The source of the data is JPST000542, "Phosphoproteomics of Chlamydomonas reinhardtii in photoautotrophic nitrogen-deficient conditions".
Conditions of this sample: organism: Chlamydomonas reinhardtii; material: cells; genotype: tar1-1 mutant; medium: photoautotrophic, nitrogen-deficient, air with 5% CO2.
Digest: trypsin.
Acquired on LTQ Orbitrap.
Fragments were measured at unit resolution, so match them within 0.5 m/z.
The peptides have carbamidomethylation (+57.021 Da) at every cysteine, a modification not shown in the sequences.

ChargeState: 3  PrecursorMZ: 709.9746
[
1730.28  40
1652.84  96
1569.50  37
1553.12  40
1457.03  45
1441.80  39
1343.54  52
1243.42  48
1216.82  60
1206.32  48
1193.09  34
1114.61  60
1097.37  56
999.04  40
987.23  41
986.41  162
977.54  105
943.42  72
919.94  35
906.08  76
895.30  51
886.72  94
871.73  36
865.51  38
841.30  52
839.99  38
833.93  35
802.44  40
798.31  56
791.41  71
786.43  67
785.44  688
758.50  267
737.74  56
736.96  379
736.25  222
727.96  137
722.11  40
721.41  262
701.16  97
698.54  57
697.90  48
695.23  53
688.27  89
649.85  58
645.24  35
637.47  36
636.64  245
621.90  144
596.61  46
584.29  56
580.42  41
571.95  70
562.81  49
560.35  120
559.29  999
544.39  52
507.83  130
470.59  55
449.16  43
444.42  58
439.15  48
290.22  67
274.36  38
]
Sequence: LTSM(ox)GS(ph)GQQQQQAQPATDR - medium, 75%; alternatively LTS(ph)M(ox)GSGQQQQQAQPATDR - very low, 15%; alternatively LT(ph)SM(ox)GSGQQQQQAQPATDR - very low, 5%
The fragments leave the site open.
Neutral mass: 2126.902 Da
Peak labels for the first candidate: 274.36 a3 | 290.22 y2 | 449.16 b4 | 507.83 y9^2 | 559.29 y5 | 560.35 y5 M+1 | 571.95 y10^2 | 621.90 b11^2 | 721.41 b13^2 | 736.25 b14-98^2 | 758.50 y7 | 785.44 b14^2 | 791.41 y15-98^2 | 833.93 b15^2 | 841.30 b8-17 | 886.72 y8 | 919.94 b17^2 | 977.54 b18^2 | 986.41 b9 | 987.23 b9 M+1 | 999.04 y18-18^2 | 1114.61 b10 | 1343.54 b13-98 | 1441.80 b13